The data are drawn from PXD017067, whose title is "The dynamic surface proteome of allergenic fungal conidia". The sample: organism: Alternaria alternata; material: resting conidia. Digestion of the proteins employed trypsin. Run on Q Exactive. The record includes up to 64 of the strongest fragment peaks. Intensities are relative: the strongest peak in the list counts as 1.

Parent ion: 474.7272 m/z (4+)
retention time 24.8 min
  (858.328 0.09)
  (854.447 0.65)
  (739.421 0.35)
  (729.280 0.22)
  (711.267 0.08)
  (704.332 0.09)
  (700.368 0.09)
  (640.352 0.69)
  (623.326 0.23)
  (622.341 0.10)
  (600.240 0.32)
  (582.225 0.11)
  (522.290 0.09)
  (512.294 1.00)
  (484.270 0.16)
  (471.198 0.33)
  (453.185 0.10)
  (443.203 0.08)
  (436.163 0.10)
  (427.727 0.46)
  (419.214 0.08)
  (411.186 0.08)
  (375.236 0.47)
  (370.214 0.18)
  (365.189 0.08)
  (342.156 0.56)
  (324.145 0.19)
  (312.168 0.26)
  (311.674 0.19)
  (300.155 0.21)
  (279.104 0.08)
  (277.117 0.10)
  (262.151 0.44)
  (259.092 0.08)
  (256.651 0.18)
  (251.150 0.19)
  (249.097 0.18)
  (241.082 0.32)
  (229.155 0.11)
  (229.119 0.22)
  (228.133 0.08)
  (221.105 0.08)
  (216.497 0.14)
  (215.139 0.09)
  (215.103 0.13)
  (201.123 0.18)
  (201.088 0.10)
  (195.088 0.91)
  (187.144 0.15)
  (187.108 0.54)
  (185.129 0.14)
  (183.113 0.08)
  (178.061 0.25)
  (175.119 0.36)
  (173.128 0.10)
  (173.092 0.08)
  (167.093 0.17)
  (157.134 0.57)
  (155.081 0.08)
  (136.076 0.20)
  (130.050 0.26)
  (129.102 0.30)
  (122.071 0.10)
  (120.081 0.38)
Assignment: GHFEEEEAIDVQHLSR (99%)
Molecular formula: C81H122N24O29
Calculated monoisotopic mass: 1894.8810 Da
Error: -0.7 ppm
Intensity explained: 83%
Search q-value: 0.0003
Precursor neutral mass: 1894.880 Da
Identified fragments: 175.119 (y1 +R) | 262.151 (y2 +S) | 375.236 (y3 +L) | 512.294 (y4 +H) | 256.651 (y4++) | 640.352 (y5 +Q) | 739.421 (y6 +V) | 370.214 (y6++) | 854.447 (y7 +D) | 427.727 (y7++) | 484.270 (y8++ +I) | 195.088 (b2 +GH) | 342.156 (b3 +F) | 471.198 (b4 +E) | 600.240 (b5 +E) | 729.280 (b6 +E) | 858.328 (b7 +E) | 622.341 (y5-H2O) | 623.326 (y5-NH3) | 311.674 (y5-H2O++) | 312.168 (y5-NH3++) | 419.214 (y7-NH3++) | 324.145 (b3-H2O) | 453.185 (b4-H2O) | 582.225 (b5-H2O) | 711.267 (b6-H2O) | 167.093 (a2) | 443.203 (a4) | 157.134 (int(AI-CO)) | 173.092 (int(EA-CO)) | 173.128 (int(LS-CO)) | 183.113 (int(LS-H2O)) | 185.129 (int(AI)) | 187.108 (int(DV-CO)) | 201.088 (int(EA)) | 201.123 (int(LS)) | 215.103 (int(DV)) | 228.133 (int(VQ)) | 229.119 (int(ID)) | 241.082 (int(EE-H2O)) | 251.150 (int(HL)) | 259.092 (int(EE)) | 277.117 (int(FE)) | 300.155 (int(AID)) | 120.081 (immonium F)